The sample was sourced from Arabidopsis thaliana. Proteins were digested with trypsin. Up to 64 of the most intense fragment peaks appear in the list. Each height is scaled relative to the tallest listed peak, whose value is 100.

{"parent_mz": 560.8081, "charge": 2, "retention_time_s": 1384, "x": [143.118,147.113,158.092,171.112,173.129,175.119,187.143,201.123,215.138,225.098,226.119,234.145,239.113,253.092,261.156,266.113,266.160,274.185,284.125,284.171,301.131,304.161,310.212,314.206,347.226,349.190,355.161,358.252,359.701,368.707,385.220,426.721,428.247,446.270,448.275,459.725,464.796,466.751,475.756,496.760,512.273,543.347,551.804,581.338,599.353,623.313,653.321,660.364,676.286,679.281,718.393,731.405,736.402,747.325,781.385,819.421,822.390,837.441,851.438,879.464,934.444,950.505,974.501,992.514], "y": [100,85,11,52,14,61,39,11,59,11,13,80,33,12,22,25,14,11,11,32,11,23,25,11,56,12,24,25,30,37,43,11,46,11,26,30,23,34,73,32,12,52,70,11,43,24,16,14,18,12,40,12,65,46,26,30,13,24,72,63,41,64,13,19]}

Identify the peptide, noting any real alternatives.
GIVDHTITHK
Certainty: near certain

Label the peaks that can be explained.
a2 143.118 | y1 147.113 | b2 171.112 | int(TI-CO) 187.143 | int(TI) 215.138 | int(DH-CO) 225.098 | int(HT) 239.113 | int(DH) 253.092 | y2-H2O 266.160 | y2 284.171 | b7-H2O++ 359.701 | b7++ 368.707 | y3 385.220 | y8-H2O++ 466.751 | y8++ 475.756 | p-H2O++ 551.804 | y5-H2O 581.338 | y5 599.353 | b6 623.313 | b7-H2O 718.393 | b7 736.402 | b8 837.441 | y7 851.438 | y8 950.505 | b9 974.501

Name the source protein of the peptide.
Pumilio homolog 24 (APUM24, Q9LRZ3), residues 275 to 284; it is shared, with other genes numbering 1.